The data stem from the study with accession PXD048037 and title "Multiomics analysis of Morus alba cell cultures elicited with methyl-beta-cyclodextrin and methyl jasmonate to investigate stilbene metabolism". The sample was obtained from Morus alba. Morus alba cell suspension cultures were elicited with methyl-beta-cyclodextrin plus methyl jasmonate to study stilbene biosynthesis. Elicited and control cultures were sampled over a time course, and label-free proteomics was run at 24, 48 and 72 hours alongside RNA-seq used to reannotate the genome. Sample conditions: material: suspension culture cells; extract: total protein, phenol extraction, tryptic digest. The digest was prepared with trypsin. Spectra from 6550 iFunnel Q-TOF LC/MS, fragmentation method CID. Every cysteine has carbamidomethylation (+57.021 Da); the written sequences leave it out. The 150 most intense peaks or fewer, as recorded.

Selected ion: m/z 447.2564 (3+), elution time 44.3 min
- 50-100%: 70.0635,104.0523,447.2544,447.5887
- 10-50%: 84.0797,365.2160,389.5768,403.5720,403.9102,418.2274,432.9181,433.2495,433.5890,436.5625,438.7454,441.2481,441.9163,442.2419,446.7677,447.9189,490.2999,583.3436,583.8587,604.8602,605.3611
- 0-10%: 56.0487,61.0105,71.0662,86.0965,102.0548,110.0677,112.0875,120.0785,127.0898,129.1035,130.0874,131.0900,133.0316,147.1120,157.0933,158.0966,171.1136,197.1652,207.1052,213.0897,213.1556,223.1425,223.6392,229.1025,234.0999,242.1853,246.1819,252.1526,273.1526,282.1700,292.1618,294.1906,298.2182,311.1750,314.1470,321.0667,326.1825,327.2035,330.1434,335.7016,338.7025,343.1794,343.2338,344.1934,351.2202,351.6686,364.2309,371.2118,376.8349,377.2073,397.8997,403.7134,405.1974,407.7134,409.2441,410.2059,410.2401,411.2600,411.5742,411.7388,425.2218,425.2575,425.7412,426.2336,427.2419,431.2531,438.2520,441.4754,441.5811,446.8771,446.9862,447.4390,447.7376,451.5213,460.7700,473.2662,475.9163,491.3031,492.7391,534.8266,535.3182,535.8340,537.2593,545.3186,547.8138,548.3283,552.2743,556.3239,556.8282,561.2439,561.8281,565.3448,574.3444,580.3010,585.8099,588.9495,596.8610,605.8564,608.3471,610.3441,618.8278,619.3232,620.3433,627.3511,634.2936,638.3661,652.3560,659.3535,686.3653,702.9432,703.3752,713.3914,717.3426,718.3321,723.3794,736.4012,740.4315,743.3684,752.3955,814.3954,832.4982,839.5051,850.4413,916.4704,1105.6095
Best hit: MPTK(carb)VLHITTR, probability 0.45 / (carb)-MPTKVLHITTR, probability 0.25
The doubt is over which residue is modified.
Peak identities for the first candidate:
- 70.0635: Imm-P
- 71.0662: Imm-P iso1
- 86.0965: Imm-L/I
- 104.0523: Imm-M
- 110.0677: Imm-H
- 229.1025: b2
- 330.1434: b3
- 364.2309: internal LHI
- 377.2073: y3
- 403.5720: y10+++
- 403.9102: y10+++ iso1
- 411.7388: y7-NH3++
- 425.7412: b7++
- 441.2481: parent-H2O+++
- 441.5811: parent-H2O+++ iso1
- 441.9163: parent-H2O+++ iso2
- 447.2544: parent+++
- 447.5887: parent+++ iso1
- 447.9189: parent+++ iso2
- 473.2662: y4-NH3
- 490.2999: y4
- 491.3031: y4 iso1
- 547.8138: y9-NH3++
- 556.3239: y9++
- 556.8282: y9++ iso1
- 604.8602: y10++
- 605.3611: y10++ iso1
- 627.3511: y5
- 713.3914: b6
- 740.4315: y6
- 839.5051: y7
- 850.4413: b7